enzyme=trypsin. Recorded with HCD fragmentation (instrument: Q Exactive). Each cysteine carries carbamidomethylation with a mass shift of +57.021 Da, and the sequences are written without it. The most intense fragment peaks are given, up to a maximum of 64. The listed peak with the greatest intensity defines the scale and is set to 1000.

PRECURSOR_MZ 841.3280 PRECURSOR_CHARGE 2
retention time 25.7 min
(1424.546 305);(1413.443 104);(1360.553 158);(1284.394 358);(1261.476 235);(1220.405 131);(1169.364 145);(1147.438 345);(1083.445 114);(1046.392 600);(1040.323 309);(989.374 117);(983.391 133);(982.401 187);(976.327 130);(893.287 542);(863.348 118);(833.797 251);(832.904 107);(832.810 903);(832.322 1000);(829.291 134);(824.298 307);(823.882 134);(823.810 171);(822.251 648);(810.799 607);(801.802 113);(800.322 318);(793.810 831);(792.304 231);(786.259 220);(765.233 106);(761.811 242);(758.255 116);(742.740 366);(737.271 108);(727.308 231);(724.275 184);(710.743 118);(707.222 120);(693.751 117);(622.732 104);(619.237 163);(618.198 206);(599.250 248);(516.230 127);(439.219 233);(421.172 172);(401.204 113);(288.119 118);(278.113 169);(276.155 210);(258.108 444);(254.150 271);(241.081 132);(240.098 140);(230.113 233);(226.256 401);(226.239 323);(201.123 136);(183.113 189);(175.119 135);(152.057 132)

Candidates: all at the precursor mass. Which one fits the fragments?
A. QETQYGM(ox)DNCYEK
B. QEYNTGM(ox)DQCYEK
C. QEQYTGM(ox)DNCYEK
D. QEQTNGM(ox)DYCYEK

Option B.

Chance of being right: 99%
Peak identities: a2 at 230.11; b2-H2O at 240.10; b2-NH3 at 241.08; b2 at 258.11; y2 at 276.16; b3 at 421.17; y3 at 439.22; y4 at 599.25; b5-NH3 at 619.24; y10-NH3 2+ at 622.73; y5 at 727.31; precursor-H2O 2+ at 832.32; precursor-NH3 2+ at 832.81; y7 at 989.37; y8 at 1046.39; y9-CH4SO at 1083.45; y9 at 1147.44; y10 at 1261.48; y11-CH4SO at 1360.55; y11 at 1424.55